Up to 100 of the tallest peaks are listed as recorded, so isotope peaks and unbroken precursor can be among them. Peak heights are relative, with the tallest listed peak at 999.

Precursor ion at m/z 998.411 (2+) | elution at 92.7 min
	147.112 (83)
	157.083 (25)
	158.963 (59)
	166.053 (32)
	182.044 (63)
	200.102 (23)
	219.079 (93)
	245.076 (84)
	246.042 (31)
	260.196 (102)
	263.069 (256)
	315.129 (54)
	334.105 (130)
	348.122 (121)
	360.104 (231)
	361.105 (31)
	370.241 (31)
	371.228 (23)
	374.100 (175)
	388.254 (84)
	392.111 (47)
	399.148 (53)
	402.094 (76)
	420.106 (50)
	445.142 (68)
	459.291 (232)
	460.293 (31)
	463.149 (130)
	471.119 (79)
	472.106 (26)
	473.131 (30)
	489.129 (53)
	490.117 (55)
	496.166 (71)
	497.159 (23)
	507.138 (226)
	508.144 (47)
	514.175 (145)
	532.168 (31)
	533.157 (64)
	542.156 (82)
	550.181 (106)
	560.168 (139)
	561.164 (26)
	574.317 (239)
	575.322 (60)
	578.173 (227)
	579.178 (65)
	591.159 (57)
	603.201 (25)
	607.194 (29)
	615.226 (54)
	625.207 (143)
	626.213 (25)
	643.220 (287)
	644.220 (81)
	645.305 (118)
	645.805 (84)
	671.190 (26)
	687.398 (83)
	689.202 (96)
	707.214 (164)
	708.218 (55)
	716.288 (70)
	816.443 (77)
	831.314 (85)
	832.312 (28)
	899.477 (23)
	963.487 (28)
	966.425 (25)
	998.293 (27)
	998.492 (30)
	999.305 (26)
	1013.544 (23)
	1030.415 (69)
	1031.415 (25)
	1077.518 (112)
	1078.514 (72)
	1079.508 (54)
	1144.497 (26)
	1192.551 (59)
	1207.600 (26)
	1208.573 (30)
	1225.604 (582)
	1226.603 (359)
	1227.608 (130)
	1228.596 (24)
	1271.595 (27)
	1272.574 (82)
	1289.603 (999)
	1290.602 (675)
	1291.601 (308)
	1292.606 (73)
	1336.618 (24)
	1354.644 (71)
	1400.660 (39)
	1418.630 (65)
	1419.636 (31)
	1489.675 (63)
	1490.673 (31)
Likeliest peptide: DEDM[Oxidation]AEPDNM[Oxidation]EIDAQIK - 99%
Elemental formula: C79H126N20O36S2
Share of listed intensity explained: 82%
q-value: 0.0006
Neutral mass: 1994.807 Da
Annotation: y1 (147.112), int(AQ) (200.102), int(M[Oxidation]A) (219.079), b2 (245.076), y2 (260.196), int(DM[Oxidation]) (263.069), int(DAQ) (315.129), int(DM[Oxidation]A) (334.105), int(M[Oxidation]AE) (348.122), b3 (360.104), b3 iso1 (361.105), y3-H2O (370.241), y3-NH3 (371.228), int(EDM[Oxidation]-H2O) (374.100), y3 (388.254), int(EDM[Oxidation]) (392.111), y4 (459.291), y4 iso1 (460.293), int(EDM[Oxidation]A) (463.149), b4-H2O (489.129), b4 (507.138), b4 iso1 (508.144), b5-CH4SO (514.175), a5 (550.181), b5-H2O (560.168), y5 (574.317), y5 iso1 (575.322), b5 (578.173), b5 iso1 (579.178), int(PDNM[Oxidation]E) (603.201), b6-CH4SO (643.220), b6-CH4SO iso1 (644.220), y11++ (645.305), y11++ iso1 (645.805), y6 (687.398), b6-H2O (689.202), b6 (707.214), b6 iso1 (708.218), int(PDNM[Oxidation]EI) (716.288), y7 (816.443), y8-CH4SO (899.477), y8 (963.487), y9 (1077.518), y9 iso1 (1078.514), y9 iso2 (1079.508), y10 (1192.551), y11-CH4SO (1225.604), y11-CH4SO iso1 (1226.603), y11-CH4SO iso2 (1227.608), y11-H2O (1271.595), y11-NH3 (1272.574), y11 (1289.603), y11 iso1 (1290.602), y11 iso2 (1291.601), y11 iso3 (1292.606), y12-CH4SO (1354.644), y12 (1418.630), y12 iso1 (1419.636), y13 (1489.675), y13 iso1 (1490.673)

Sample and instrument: The sample was prepared from Arabidopsis thaliana. enzyme=trypsin. Acquired on Q Exactive with HCD.